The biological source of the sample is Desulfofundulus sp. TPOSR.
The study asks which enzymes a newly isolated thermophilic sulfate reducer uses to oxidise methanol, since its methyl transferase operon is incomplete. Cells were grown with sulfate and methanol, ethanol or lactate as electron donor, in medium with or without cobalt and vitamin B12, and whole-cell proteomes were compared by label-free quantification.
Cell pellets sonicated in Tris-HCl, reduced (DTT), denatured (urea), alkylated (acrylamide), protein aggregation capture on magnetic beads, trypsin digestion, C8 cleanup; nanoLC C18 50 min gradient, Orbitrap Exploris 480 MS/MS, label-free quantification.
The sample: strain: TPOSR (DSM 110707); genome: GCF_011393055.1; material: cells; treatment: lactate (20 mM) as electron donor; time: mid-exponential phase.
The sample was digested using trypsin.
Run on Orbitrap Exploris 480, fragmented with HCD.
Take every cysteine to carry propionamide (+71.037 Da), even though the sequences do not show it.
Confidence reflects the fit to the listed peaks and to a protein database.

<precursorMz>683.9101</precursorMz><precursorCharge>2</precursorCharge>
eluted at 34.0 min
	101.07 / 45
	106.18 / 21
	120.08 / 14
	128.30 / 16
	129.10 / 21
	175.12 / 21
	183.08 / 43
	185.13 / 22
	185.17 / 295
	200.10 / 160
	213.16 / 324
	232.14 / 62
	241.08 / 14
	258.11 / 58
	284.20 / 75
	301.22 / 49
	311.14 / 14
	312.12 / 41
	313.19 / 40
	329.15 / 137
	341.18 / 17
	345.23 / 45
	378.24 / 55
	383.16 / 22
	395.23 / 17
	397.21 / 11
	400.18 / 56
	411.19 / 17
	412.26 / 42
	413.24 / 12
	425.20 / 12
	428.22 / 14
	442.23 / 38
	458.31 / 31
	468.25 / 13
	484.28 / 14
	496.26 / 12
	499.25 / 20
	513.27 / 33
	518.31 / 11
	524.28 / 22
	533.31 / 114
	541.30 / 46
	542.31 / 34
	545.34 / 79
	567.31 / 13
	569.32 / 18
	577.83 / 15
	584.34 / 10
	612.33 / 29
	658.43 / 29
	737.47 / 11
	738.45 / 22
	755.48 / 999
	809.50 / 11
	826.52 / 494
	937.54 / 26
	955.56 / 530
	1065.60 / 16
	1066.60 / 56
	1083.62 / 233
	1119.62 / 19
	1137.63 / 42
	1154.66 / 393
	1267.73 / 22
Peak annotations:
m/z 175.12: y1
m/z 232.14: y2
m/z 345.23: y3
m/z 458.31: y4
m/z 545.34: y5
m/z 658.43: y6
m/z 755.48: y7
m/z 378.24: y7^2
m/z 826.52: y8
m/z 955.56: y9
m/z 1083.62: y10
m/z 542.31: y10^2
m/z 1154.66: y11
m/z 577.83: y11^2
m/z 1267.73: y12
m/z 213.16: b2
m/z 284.20: b3
m/z 412.26: b4
m/z 541.30: b5
m/z 612.33: b6
m/z 737.47: y7-18
m/z 738.45: y7-17
m/z 809.50: y8-17
m/z 1066.60: y10-17
m/z 533.31: y10-18^2
m/z 1137.63: y11-17
m/z 569.32: y11-17^2
m/z 395.23: b4-17
m/z 185.17: a2
m/z 584.34: a6
m/z 185.13: int(LA)
m/z 200.10: int(AQ)
m/z 258.11: int(QE)
m/z 311.14: int(AQE-18)
m/z 313.19: int(LAQ)
m/z 329.15: int(AQE)
m/z 400.18: int(AQEA)
m/z 442.23: int(LAQE)
m/z 101.07: Q immonium
Best hit: VLAQEAPLSLIGR
Conf.: 99%
Alternative assignments: none
PTMs: none
Formula: C61H107N17O18
Theoretical neutral mass: 1365.7980 Da
Matched intensity: 90%
Measured neutral mass: 1365.806 Da
Order not fixed by the main ion series: none